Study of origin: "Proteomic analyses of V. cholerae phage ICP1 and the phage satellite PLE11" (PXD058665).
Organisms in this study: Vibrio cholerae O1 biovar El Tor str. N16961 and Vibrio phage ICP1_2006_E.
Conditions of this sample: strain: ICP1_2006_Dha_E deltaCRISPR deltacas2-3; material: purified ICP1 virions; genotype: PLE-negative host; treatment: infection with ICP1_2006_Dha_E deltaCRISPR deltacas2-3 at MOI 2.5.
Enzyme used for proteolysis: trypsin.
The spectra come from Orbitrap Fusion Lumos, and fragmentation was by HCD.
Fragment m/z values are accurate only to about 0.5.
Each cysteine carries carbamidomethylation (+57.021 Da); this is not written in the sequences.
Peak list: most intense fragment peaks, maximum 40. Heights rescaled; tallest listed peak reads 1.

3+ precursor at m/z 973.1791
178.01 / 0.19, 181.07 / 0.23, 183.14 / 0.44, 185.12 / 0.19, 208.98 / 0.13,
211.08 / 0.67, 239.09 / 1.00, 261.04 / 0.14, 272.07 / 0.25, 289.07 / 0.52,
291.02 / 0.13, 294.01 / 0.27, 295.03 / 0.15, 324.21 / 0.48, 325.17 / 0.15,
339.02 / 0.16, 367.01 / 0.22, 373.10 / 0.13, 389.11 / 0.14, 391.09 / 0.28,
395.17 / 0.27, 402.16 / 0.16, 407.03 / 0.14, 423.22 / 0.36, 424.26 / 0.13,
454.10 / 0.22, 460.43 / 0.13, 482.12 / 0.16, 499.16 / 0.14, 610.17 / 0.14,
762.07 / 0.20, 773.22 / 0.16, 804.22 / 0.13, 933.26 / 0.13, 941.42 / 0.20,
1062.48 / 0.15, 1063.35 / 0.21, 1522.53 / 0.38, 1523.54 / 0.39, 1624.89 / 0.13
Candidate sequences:
1. (-17.03)-QPICQYPLIVVTPILHEEHNSVYGK	90%
Chemical formula: C134H205N33O38S | Precursor mass error: +10.6 ppm | Bond coverage: 9 of 24 | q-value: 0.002 | Protein match: Uncharacterized protein ORF85 (ORF85, F1D1A7) | Residues: 159-183 | Residues the ladder does not order: Q1-P2, I3-C4, P7-T12, P13-H16, H19-V22, Y23-K25
What each peak is:
- a2, 181.07
- b2, 208.98
- a3, 294.01
- y3, 367.01
- a4, 454.10
- b4, 482.12
- b5, 610.17
- y13^2+, 762.07
- b6, 773.22
- y7, 804.22
- y8, 933.26
- y9, 1062.48
- y13, 1522.53
- y13 iso1, 1523.54